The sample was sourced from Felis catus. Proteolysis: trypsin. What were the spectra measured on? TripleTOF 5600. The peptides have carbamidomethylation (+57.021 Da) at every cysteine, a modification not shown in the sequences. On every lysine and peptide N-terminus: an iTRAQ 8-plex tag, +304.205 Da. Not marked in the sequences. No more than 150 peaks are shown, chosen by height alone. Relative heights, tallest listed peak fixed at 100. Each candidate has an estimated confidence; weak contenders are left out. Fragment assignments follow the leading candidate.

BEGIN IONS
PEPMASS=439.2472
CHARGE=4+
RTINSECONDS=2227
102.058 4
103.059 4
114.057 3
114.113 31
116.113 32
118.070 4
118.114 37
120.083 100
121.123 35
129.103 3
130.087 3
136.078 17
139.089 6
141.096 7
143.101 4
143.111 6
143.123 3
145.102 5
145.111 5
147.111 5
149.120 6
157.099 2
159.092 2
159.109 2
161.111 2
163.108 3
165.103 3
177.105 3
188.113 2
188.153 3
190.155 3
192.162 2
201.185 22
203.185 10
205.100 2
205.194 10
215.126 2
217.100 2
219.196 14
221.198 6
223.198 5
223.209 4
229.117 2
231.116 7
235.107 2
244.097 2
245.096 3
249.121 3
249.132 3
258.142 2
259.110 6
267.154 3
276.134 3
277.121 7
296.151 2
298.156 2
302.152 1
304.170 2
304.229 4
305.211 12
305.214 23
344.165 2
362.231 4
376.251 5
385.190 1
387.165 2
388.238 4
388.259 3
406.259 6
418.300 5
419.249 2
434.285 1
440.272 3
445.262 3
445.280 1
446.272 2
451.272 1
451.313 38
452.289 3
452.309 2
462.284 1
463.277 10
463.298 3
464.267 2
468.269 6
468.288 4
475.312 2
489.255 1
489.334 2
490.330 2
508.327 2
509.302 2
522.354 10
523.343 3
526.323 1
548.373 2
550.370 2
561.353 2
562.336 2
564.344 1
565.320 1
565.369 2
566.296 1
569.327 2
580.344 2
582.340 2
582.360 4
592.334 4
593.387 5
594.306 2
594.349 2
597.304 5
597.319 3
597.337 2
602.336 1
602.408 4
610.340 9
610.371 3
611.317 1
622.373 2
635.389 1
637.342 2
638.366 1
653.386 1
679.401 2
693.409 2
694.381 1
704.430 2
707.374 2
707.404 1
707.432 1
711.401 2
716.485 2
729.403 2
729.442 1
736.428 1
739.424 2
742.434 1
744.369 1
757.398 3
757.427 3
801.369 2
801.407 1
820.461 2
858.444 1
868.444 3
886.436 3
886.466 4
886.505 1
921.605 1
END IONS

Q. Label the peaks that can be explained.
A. 451.313 (y(1)), 522.354 (y(2)), 593.387 (y(3)), 406.259 (b(1)), 463.277 (b(2)), 610.340 (b(3)), 757.427 (b(4)), 886.466 (b(5)), 434.285 (y(1)-NH3), 704.430 (y(4)-NH3), 637.342 (y(8)-H2O(2+)), 445.262 (b(2)-H2O), 592.334 (b(3)-H2O), 868.444 (b(5)-H2O), 582.360 (a(3)), 305.211 (intact tag), 114.113 (reporter ion), 116.113 (reporter ion), 118.114 (reporter ion)

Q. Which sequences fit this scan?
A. TGFFEFQAAK - very high, 99%

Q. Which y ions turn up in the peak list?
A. y1, y2 and y3.